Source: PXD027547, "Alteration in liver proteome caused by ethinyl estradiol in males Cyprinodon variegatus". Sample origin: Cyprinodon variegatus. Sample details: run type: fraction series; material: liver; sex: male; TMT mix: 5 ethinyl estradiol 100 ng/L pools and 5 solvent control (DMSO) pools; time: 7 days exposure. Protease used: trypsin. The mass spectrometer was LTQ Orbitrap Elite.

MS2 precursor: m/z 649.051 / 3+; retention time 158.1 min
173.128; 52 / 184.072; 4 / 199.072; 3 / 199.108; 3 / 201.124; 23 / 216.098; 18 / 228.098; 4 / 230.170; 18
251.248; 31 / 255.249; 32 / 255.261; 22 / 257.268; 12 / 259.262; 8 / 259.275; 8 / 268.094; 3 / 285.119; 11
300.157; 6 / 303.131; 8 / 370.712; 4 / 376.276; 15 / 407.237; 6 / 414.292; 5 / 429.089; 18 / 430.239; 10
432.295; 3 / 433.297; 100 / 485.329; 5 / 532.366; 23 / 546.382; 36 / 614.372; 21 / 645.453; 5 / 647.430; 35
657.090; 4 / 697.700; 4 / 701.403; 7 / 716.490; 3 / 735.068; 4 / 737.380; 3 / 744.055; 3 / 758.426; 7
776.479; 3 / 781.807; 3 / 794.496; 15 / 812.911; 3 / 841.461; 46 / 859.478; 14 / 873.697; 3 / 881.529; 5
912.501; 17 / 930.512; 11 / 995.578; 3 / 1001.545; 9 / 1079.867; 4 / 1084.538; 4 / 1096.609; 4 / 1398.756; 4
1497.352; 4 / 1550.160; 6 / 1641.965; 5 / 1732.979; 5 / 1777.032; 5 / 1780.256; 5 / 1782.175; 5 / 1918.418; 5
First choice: [TMT6plex]-AIAESGTAALDALVGK[TMT6plex] (high)
Modified residues: a TMT 6/10/11-plex tag on the N-terminus and a TMT 6/10/11-plex tag on K16; Cleavages seen: 13 of 15; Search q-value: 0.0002; Taxon: Cyprinodon variegatus; Order not shown by the fragments: A1-I2, L10-D11
Assignments:
173.128; 52 <unknown> / 184.072; 4 <unknown> / 199.072; 3 <unknown> / 199.108; 3 <unknown> / 201.124; 23 <unknown> / 216.098; 18 <unknown> / 228.098; 4 <unknown> / 230.170; 18 <tag ion>
251.248; 31 <unknown> / 255.249; 32 <unknown> / 255.261; 22 <unknown> / 257.268; 12 <unknown> / 259.262; 8 <unknown> / 259.275; 8 <unknown> / 268.094; 3 <unknown> / 285.119; 11 <unknown>
300.157; 6 <internal ALD> / 303.131; 8 <unknown> / 370.712; 4 <unknown> / 376.276; 15 <y1> / 407.237; 6 <unknown> / 414.292; 5 <b2> / 429.089; 18 <unknown> / 430.239; 10 <unknown>
432.295; 3 <unknown> / 433.297; 100 <y2> / 485.329; 5 <b3> / 532.366; 23 <y3> / 546.382; 36 <unknown> / 614.372; 21 <b4> / 645.453; 5 <y4> / 647.430; 35 <unknown>
657.090; 4 <unknown> / 697.700; 4 <unknown> / 701.403; 7 <b5> / 716.490; 3 <y5> / 735.068; 4 <unknown> / 737.380; 3 <unknown> / 744.055; 3 <unknown> / 758.426; 7 <b6>
776.479; 3 <unknown> / 781.807; 3 <unknown> / 794.496; 15 <unknown> / 812.911; 3 <unknown> / 841.461; 46 <b7-H2O> / 859.478; 14 <b7> / 873.697; 3 <unknown> / 881.529; 5 <unknown>
912.501; 17 <b8-H2O> / 930.512; 11 <b8> / 995.578; 3 <unknown> / 1001.545; 9 <b9> / 1079.867; 4 <unknown> / 1084.538; 4 <unknown> / 1096.609; 4 <unknown> / 1398.756; 4 <unknown>
1497.352; 4 <unknown> / 1550.160; 6 <unknown> / 1641.965; 5 <unknown> / 1732.979; 5 <unknown> / 1777.032; 5 <unknown> / 1780.256; 5 <unknown> / 1782.175; 5 <unknown> / 1918.418; 5 <unknown>